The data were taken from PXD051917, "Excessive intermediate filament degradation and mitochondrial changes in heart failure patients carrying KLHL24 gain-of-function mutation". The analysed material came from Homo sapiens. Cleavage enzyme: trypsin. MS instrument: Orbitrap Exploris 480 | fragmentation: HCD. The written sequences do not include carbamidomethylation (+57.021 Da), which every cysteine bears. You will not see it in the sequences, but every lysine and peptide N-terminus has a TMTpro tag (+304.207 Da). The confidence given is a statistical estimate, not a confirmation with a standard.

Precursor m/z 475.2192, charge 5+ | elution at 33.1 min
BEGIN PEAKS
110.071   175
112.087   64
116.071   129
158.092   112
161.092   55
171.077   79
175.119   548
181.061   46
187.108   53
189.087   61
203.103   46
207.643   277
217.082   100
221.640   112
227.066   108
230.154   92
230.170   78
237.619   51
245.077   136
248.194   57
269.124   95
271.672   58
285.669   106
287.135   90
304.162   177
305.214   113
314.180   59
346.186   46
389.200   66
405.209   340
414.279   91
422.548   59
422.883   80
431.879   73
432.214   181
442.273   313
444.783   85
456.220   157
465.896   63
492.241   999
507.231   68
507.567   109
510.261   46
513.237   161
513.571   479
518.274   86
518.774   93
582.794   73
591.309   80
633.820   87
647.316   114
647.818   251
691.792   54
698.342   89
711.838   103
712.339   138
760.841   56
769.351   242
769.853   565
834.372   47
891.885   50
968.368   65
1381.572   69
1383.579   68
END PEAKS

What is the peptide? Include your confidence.
HQGHRDEEEDEDVSTER
ID confidence: secure, 99%

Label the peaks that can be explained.
y4 at 492.241; y1 at 175.119; y3 at 405.209; b1 at 442.273; b10++ at 769.351; y2 at 304.162; immonium H at 110.071; b10+++ at 513.237; b9++ M+1 at 712.339; int. DE at 245.077; b8++ at 647.316; tag ion at 305.214; y1-NH3 at 158.092; b1++ at 221.640; int. DE-H2O at 227.066; b2++ at 285.669; b9++ at 711.838; int. DE-CO at 217.082; b6++ M+1 at 518.774; a1 at 414.279; y2-NH3 at 287.135; b6++ at 518.274; y5 at 591.309; int. ST-H2O at 171.077; b8+++ at 431.879; b7++ at 582.794; immonium R-NH3 at 112.087; int. ST at 189.087; b3++ at 314.180; b10-NH3++ at 760.841; int. ST-CO at 161.092; int. VS at 187.108; y4-H2O++ at 237.619

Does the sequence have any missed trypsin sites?
1 missed, following R5.

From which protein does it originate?
Sarcoplasmic reticulum histidine-rich calcium-binding protein (HRC, P23327), residues 345 to 361.